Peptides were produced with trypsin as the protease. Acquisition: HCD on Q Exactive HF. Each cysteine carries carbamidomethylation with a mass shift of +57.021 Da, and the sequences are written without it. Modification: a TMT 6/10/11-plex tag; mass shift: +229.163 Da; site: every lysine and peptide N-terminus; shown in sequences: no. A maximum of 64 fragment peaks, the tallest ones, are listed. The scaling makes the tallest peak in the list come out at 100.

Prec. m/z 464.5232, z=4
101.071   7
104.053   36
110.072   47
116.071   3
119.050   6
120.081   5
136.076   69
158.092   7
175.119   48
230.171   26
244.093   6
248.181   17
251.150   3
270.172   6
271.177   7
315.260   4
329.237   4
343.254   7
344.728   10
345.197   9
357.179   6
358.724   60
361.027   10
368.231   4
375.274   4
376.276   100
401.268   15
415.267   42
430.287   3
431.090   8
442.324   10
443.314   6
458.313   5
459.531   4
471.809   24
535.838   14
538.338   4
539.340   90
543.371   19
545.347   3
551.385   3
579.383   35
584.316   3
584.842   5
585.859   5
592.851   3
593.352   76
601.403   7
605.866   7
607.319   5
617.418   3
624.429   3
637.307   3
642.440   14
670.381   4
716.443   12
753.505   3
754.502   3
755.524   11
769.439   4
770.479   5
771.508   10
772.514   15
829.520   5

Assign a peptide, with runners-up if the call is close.
1. LVHHILQDMYK, near certain

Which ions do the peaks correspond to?
imm Q = 101.071 | imm M = 104.053 | imm H = 110.072 | imm Y = 136.076 | cleaved tag = 230.171 | int. QD = 244.093 | int. HI = 251.150 | y2^2 = 270.172 | a1 = 315.260 | b1 = 343.254 | int. LQD = 357.179 | b4^2 = 358.724 | y1 = 376.276 | b5^2 = 415.267 | b2 = 442.324 | b6^2 = 471.809 | b7^2 = 535.838 | y2 = 539.340 | a3 = 551.385 | b3 = 579.383 | b8-NH3^2 = 584.842 | b8^2 = 593.352 | y3 = 670.381 | b4 = 716.443 | b5 = 829.520

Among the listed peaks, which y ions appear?
y1, y2 and y3.